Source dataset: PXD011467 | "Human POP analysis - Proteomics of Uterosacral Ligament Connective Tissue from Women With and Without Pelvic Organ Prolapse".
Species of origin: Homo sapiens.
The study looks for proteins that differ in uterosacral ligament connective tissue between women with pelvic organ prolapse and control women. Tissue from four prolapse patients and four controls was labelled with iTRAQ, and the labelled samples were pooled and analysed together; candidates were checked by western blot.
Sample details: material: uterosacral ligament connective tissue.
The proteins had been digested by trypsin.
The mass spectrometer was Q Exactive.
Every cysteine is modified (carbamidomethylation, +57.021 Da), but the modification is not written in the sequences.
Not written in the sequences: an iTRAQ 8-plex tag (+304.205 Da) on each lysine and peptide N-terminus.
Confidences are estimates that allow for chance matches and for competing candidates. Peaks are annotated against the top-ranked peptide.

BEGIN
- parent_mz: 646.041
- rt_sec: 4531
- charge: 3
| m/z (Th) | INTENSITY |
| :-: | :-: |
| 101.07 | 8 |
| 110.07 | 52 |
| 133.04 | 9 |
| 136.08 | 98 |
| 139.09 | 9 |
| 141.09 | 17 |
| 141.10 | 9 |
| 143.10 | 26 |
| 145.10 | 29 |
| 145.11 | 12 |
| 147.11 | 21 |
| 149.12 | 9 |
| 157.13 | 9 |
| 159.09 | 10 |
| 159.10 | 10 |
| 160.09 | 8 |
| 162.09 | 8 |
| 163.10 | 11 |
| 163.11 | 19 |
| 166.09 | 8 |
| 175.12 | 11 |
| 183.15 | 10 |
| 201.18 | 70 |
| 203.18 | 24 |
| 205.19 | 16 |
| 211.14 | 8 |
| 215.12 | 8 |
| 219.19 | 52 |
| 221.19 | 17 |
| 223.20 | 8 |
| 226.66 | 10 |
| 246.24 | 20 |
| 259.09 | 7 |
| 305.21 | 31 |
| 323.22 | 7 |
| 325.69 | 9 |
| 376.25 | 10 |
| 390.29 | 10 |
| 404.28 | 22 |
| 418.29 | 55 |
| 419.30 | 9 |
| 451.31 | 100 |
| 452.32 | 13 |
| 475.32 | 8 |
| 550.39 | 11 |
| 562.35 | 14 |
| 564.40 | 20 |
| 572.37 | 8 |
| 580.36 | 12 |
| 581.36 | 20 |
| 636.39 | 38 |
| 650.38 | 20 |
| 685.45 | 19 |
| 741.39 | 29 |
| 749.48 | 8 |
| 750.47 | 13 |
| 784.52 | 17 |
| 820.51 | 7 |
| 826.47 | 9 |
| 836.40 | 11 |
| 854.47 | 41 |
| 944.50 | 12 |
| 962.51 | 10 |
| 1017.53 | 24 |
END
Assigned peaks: 101.07 -> immonium Q; 133.04 -> immonium C(cam); 136.08 -> immonium Y; 418.29 -> b1; 451.31 -> y1; 562.35 -> y2-NH3; 581.36 -> b2; 636.39 -> y3; 741.39 -> b3; 749.48 -> y4; 820.51 -> y5; 826.47 -> a4; 854.47 -> b4; 1017.53 -> b5
Ranking:
  LYCIYVAIGQK, 99%
Mods: only the fixed ones; Intensity explained: 37%; Bonds covered: 9 of 10; Taxon: Homo sapiens